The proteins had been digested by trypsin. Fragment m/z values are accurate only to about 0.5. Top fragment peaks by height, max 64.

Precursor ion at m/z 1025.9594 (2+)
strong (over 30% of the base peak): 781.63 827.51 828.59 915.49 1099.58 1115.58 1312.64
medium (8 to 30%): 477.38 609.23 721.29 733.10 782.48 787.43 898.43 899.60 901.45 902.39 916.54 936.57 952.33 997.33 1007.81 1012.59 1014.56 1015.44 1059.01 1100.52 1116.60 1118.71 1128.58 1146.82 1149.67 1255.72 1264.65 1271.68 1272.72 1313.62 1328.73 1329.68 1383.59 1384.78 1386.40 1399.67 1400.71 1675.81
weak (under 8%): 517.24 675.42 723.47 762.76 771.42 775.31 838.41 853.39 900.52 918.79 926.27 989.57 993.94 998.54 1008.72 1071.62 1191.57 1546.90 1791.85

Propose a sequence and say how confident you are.
1. LMDEYAGGVTVQYM[+15.9949]TNDK	99%

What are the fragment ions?
477.38 [y4]; 723.47 [b6]; 787.43 [y6]; 898.43 [y7-NH3]; 915.49 [y7]; 916.54 [y7 M+1]; 936.57 [b9]; 1014.56 [y8]; 1115.58 [y9]; 1116.60 [y9 M+1]; 1264.65 [b12]; 1271.68 [y11]; 1272.72 [y11 M+1]; 1328.73 [y12]; 1399.67 [y13]; 1400.71 [y13 M+1]; 1546.90 [a14]; 1675.81 [b15]

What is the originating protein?
AprA (aprA, A8JZM3, Bathymodiolus thermophilus), residues 515 to 532 (other genes whose proteins hold it: 1).

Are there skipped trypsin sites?
It has none.

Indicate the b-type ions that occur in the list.
b6, b9, b12 and b15.